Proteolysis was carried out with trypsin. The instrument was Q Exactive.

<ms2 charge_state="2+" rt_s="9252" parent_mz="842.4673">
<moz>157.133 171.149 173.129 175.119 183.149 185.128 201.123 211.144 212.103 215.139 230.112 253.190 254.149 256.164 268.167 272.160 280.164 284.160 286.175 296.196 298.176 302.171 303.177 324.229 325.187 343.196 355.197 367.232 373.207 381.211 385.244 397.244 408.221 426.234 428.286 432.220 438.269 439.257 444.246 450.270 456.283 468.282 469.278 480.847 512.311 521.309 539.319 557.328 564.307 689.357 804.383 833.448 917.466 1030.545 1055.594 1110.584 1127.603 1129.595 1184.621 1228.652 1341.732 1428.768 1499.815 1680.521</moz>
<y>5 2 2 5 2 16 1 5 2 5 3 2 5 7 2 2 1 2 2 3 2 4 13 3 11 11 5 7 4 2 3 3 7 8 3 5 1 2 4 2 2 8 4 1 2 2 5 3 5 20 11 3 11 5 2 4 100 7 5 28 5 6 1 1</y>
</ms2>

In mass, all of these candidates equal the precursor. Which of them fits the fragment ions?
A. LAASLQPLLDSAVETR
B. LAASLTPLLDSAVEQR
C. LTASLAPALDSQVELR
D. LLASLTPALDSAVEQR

B
Matched b and y ions by option: 9 for A, 18 for B, 8 for C and 7 for D.

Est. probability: 99%
Identified fragments: 157.133 [a2], 173.129 [internal-SL-CO], 175.119 [y1], 183.149 [internal-PL-CO], 185.128 [b2], 201.123 [internal-SL], 211.144 [internal-PL], 212.103 [internal-AAS-H2O], 215.139 [internal-LT], 230.112 [internal-AAS], 254.149 [internal-ASL-H2O], 256.164 [b3], 272.160 [internal-ASL], 284.160 [internal-SLT-H2O], 302.171 [internal-SLT], 303.177 [y2], 324.229 [internal-PLL], 325.187 [b4-H2O], 343.196 [b4], 373.207 [internal-ASLT], 428.286 [a5], 432.220 [y3], 438.269 [b5-H2O], 439.257 [internal-PLLD], 456.283 [b5], 539.319 [b6-H2O], 557.328 [b6], 564.307 [y10++], 689.357 [y6], 804.383 [y7], 917.466 [y8], 1030.545 [y9], 1110.584 [y10-NH3], 1127.603 [y10], 1228.652 [y11], 1341.732 [y12], 1428.768 [y13], 1499.815 [y14]